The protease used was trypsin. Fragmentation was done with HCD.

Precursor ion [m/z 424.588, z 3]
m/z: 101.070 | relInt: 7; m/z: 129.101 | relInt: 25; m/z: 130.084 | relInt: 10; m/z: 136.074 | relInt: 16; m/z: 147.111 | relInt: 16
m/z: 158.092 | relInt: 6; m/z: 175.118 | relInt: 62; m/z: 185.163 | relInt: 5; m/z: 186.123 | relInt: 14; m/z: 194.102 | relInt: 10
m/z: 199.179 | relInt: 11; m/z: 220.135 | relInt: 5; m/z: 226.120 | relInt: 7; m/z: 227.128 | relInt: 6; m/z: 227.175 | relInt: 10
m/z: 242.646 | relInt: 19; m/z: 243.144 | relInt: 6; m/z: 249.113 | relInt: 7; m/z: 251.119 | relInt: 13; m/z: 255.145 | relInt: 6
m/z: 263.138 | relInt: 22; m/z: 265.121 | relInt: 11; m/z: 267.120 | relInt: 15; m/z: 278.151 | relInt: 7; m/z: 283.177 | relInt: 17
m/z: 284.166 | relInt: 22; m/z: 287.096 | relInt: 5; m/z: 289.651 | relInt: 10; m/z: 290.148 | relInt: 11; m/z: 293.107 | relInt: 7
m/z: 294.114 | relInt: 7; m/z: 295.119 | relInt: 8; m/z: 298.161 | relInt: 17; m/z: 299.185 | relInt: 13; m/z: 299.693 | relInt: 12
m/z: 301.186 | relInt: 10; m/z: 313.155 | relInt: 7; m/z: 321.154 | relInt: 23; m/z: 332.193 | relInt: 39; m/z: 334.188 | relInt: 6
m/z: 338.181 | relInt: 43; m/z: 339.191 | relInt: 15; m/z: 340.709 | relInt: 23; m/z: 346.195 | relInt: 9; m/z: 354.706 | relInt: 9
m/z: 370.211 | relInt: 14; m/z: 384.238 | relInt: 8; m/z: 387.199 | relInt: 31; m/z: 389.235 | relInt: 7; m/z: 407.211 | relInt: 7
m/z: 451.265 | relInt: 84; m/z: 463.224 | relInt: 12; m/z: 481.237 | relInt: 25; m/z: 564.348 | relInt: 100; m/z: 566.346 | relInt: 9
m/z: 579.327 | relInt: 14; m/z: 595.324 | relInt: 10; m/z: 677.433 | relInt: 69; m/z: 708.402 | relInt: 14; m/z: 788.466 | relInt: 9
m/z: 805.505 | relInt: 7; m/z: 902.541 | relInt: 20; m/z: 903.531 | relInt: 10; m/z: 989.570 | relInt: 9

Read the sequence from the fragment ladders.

Precursor neutral mass is 1270.742 Da (m/z 424.588, charge state 3+).

y ladder, starting at 19.018 for water plus a proton, read from the C-terminus:
y1 175.118: +156.100 = R
y2 338.181: +163.063 = Y
y3 451.265: +113.084 = L/I
y4 564.348: +113.083 = L/I
y5 677.433: +113.085 = L/I
y6 805.505: +128.072 = Q
y7 902.541: +97.036 = P
y8 989.570: +87.029 = S
Going from the last y ion to the whole peptide (MH+): 282.18 = unidentified residues

b-ion series, N-terminus onward, starting at 1.007 (a proton):
b(n) 283.177: +282.170 = unidentified residues
b(n) 370.211: +87.034 = S
b(n) 595.324: +225.113 = maybe P + Q; order not shown
b(n) 708.402: +113.078 = L/I

Putting the steps together: <282.170>SPQLLLYR. This is not a full sequence. Any L could be I.

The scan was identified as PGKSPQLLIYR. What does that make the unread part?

282.170 = PGK (calculated 282.169)
Total: 1270.740 Da calculated, 1270.742 Da from the precursor.

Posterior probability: 0.99
Peaks accounted for: 101.07 -> immonium Q, 136.07 -> immonium Y, 158.09 -> y1-NH3, 175.12 -> y1, 186.12 -> internal GK, 199.18 -> internal LL-CO, 226.12 -> internal PQ, 227.18 -> internal LL, 283.18 -> b3, 289.65 -> b6-NH3(2+), 298.16 -> b6(2+), 321.15 -> y2-NH3, 338.18 -> y2, 346.20 -> b7-NH3(2+), 354.71 -> b7(2+), 370.21 -> b4, 451.27 -> y3, 564.35 -> y4, 579.33 -> y10-NH3(2+), 595.32 -> b6, 677.43 -> y5, 708.40 -> b7, 788.47 -> y6-NH3, 805.51 -> y6, 902.54 -> y7, 989.57 -> y8